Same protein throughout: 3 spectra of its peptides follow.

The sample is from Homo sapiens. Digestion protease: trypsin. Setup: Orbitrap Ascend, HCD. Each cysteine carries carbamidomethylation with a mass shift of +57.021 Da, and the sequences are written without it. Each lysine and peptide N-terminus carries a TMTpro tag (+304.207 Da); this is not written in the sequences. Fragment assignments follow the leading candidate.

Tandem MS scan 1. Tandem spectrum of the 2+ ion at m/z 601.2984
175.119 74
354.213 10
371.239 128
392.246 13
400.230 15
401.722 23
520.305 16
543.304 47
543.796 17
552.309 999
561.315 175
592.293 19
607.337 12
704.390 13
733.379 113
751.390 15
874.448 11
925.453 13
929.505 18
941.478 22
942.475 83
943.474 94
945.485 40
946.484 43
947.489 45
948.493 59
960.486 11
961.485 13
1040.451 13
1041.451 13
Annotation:
- y1, 175.119
- y3-NH3, 354.213
- y3, 371.239
- b1, 392.246
- b2, 520.305
- p-H3PO4++, 552.309
- p-H2O++, 592.293
- b3, 607.337
- b5-H3PO4, 733.379
- b7-H3PO4, 929.505
ID: SQSGS(+79.97)PVR, very strong

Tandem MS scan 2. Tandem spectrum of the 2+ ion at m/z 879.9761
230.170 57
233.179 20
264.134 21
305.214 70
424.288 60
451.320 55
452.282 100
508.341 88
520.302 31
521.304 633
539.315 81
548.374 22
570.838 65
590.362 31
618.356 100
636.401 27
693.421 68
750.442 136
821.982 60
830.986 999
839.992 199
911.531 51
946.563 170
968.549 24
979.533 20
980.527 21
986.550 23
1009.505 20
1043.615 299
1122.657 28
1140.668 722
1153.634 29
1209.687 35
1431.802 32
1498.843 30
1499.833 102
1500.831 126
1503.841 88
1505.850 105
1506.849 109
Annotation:
- intact tag, 305.214
- a1, 424.288
- y1, 451.320
- b1, 452.282
- y2, 508.341
- b2-H3PO4, 521.304
- y9++, 570.838
- b3-H3PO4, 618.356
- y3, 636.401
- y4, 693.421
- y5, 750.442
- p-H3PO4++, 830.986
- b6-H3PO4, 911.531
- y7, 946.563
- b7-H3PO4, 968.549
- b6, 1009.505
- y8, 1043.615
- y9, 1140.668
- b9-H3PO4, 1153.634
- y10-H3PO4, 1209.687
ID: FS(+79.97)PPPVGGQGK, very strong

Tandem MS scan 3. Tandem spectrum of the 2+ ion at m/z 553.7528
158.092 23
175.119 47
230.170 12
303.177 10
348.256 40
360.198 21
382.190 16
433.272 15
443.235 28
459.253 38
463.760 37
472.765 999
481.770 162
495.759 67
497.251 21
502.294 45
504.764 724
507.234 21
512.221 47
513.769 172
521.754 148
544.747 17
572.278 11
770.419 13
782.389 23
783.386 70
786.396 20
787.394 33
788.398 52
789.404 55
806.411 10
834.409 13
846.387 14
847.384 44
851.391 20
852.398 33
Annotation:
- y1-NH3, 158.092
- y1, 175.119
- y3, 303.177
- y4, 360.198
- b1, 433.272
- y5-CH4SO, 443.235
- b2-H3PO4, 502.294
- p-H3PO4++, 504.764
- y5, 507.234
- p-CH4SO++, 521.754
- p-H2O++, 544.747
- a2, 572.278
- b6-H3PO4, 834.409
ID: QS(+79.97)M(+15.99)GGAR, very strong

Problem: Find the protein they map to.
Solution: Protein TANC2 (TANC2, Q9HCD6).